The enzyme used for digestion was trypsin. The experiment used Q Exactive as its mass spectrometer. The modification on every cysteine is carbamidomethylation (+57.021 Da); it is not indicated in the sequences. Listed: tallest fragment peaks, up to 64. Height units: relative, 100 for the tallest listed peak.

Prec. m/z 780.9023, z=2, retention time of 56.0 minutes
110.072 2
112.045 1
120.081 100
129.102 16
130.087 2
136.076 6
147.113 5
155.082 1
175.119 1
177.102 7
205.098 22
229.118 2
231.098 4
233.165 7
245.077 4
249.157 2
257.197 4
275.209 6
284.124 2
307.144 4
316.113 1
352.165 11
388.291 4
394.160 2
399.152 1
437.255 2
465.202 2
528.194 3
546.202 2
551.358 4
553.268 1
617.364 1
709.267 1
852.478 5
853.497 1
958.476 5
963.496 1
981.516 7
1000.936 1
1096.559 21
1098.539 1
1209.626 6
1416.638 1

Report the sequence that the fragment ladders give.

The uncharged mass of the precursor at m/z 780.9023 (2+) is 1559.790 Da.

y series read C-terminus first; origin at water plus a proton (19.018):
y1 147.113: +128.095 = K
y2 275.209: +128.096 = K
y3 388.291: +113.082 = L/I
y4 551.358: +163.067 = Y
y(n) 852.478: +301.120 = possibly D + W (order not shown)
y(n) 981.516: +129.038 = E
y(n) 1096.559: +115.043 = D
y(n) 1209.626: +113.067 = L/I
Remaining mass between the last y ion and MH+: 351.17 = an unassigned stretch

The b-ion series, read from the N-terminus, with a start of 1.007 (one proton):
b2 205.098: +204.091 = possibly F + G (order not shown)
b3 352.165: +147.067 = F

The steps fix [204.091 Da]FLDE[301.120 Da]YLKK, where a mass stands for residues that they leave open. I and L are not distinguished.

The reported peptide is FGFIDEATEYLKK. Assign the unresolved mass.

204.091: FG, 204.090 by calculation
301.120: ATE, 301.127 by calculation
The peptide's calculated mass is 1559.787 Da.

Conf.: 99%
Peak labels: 120.081 = imm F | 129.102 = y1-18 | 130.087 = y1-17 | 136.076 = imm Y | 147.113 = y1 | 177.102 = a2 | 205.098 = b2 | 229.118 = internal-ID | 231.098 = internal-TE | 245.077 = internal-DE | 257.197 = y2-18 | 275.209 = y2 | 316.113 = internal-DEA | 352.165 = b3 | 388.291 = y3 | 394.160 = internal-TEY | 465.202 = internal-ATEY | 551.358 = y4 | 852.478 = y7 | 963.496 = y8-18 | 981.516 = y8 | 1096.559 = y9 | 1209.626 = y10